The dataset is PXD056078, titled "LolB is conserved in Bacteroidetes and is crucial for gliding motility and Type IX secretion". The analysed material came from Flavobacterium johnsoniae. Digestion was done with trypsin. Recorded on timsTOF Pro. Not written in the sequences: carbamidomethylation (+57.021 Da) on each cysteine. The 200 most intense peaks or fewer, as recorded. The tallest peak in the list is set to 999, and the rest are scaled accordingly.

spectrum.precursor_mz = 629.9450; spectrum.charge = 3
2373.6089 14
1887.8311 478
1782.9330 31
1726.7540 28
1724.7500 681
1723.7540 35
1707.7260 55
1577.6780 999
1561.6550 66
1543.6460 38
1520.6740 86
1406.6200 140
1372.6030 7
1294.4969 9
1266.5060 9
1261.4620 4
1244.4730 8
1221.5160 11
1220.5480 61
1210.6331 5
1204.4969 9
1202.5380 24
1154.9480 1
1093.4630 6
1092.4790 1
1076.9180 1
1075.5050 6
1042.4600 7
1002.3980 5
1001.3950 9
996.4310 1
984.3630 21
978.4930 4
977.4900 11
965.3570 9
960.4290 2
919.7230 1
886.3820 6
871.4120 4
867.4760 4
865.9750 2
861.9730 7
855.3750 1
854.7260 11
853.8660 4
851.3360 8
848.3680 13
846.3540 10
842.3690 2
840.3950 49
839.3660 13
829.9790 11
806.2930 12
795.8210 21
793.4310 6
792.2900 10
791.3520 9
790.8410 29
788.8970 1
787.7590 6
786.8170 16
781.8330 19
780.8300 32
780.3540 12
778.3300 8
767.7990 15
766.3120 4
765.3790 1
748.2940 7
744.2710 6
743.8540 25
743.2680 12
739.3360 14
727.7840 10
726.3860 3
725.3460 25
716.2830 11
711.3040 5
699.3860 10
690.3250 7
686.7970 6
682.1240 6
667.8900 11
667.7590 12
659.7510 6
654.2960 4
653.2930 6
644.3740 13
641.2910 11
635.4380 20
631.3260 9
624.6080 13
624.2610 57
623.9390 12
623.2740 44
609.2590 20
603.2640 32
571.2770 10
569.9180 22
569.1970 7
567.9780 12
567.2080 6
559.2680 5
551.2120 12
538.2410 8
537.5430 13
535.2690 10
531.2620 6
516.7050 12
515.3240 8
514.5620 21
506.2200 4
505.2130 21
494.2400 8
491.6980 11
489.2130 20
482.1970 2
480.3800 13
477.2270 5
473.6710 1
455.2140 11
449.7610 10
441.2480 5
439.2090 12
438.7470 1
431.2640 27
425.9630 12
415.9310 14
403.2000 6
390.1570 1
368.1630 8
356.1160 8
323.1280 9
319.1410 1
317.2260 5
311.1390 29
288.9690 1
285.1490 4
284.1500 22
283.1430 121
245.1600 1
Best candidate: YFGNWQDHDMYNGLK 99%
Modified residues: none
Monoisotopic mass: 1886.8046 Da
Precursor mass error: +4.5 ppm
Share of listed intensity explained: 58%
Bond coverage: 9 of 14
Protein match: TonB-linked outer membrane protein, SusC/RagA family (SAMN05444388_103166, A0A1M5KPX7)
Organism: Flavobacterium johnsoniae
Observed mass: 1886.813 Da
Stretches of unproven order: D7-H8, D9-M10, N12-K15
Peak labels: [(283.1430, "a(2)"), (311.1390, "b(2)"), (319.1410, "internal-FGN"), (368.1630, "b(3)"), (431.2640, "y(4)"), (482.1970, "b(4)"), (538.2410, "y(9)-NH3++"), (623.9390, "p-H2O+++"), (624.2610, "p-NH3+++"), (778.3300, "b(6)-H2O"), (780.3540, "y(13)-H2O++"), (780.8300, "y(13)-NH3++"), (806.2930, "b(13)-NH3++"), (840.3950, "y(7)"), (853.8660, "y(14)-H2O++"), (960.4290, "y(8)-NH3"), (1092.4790, "y(9)"), (1202.5380, "y(10)-H2O"), (1220.5480, "y(10)"), (1266.5060, "a(10)"), (1294.4969, "b(10)"), (1406.6200, "y(11)"), (1520.6740, "y(12)"), (1577.6780, "y(13)"), (1707.7260, "y(14)-NH3"), (1724.7500, "y(14)")]